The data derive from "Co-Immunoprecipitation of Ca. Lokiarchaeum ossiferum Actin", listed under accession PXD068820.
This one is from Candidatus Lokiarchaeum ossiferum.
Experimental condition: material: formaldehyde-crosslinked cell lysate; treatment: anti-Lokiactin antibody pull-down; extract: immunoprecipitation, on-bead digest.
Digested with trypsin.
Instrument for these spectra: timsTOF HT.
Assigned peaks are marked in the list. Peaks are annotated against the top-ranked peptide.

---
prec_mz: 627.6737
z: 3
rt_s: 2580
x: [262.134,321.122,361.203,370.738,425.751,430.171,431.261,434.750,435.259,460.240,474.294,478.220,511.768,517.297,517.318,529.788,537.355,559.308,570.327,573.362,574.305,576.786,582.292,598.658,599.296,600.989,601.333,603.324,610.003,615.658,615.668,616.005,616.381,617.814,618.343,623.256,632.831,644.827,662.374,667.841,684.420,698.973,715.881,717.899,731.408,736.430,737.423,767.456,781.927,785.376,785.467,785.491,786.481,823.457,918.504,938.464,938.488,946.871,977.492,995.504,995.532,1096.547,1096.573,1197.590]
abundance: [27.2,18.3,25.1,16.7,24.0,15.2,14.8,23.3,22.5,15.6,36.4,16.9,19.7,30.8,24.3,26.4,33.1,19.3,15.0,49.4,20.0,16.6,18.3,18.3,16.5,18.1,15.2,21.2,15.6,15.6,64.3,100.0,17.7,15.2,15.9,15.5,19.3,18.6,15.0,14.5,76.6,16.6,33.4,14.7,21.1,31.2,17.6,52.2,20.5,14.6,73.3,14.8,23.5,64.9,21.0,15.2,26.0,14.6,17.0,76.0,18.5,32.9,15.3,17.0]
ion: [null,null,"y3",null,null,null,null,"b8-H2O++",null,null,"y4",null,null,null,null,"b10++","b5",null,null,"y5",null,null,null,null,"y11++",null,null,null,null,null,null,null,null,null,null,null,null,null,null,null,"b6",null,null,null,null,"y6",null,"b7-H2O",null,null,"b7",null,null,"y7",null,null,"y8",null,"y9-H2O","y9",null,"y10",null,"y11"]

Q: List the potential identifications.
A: IARPVFTTGDSYVIVDK, probability 0.99

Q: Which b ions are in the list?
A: b5, b6, b7 and b10.

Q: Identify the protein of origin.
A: Gelsolin-like domain-containing protein (NEF87_002567, A0ABY6HV93), residues 16 to 32.

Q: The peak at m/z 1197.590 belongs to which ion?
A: m/z 1197.590 is due to y11, that is, the last 11 residues (TTGDSYVIVDK), charge 1+.